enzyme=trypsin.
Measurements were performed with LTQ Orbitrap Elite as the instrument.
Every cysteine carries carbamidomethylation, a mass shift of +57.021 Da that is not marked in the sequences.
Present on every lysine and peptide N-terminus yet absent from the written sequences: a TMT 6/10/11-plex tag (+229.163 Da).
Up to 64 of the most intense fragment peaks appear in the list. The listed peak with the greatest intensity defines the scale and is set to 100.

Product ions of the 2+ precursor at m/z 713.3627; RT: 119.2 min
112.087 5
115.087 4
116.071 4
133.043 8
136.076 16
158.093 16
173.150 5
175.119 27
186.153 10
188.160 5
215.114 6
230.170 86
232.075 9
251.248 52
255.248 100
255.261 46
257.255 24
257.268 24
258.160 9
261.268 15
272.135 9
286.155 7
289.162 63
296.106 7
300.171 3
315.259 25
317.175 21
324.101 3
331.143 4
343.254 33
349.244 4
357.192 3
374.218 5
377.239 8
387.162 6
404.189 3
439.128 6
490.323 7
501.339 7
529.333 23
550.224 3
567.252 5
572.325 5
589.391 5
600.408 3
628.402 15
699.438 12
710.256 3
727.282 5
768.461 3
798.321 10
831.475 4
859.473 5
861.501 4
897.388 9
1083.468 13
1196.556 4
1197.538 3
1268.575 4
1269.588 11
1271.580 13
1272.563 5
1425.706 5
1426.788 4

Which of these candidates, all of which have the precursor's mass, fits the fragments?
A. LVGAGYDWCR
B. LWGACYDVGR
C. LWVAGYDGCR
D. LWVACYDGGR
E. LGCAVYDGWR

LWVACYDGGR, labeled D. Matching the b and y ions to the spectrum gives 3 for A, 5 for B, 9 for C, 13 for D and 3 for E.

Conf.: very strong
Ions assigned:
y1	175.12
y3	289.16
y4	404.19
y5	567.25
y6	727.28
y7	798.32
y8	897.39
y9	1083.47
b1	343.25
b2	529.33
b3	628.40
b4	699.44
b5	859.47
y1-NH3	158.09
y2-NH3	215.11
y3-NH3	272.14
y4-NH3	387.16
y5-NH3	550.22
y6-NH3	710.26
a1	315.26
a2	501.34
a3	600.41
a5	831.48
precursor	1425.71
int VAC	331.14
int WVA	357.19
int CYD	439.13
immonium R-NH3	112.09
immonium C(cam)	133.04
immonium Y	136.08
cleaved tag	230.17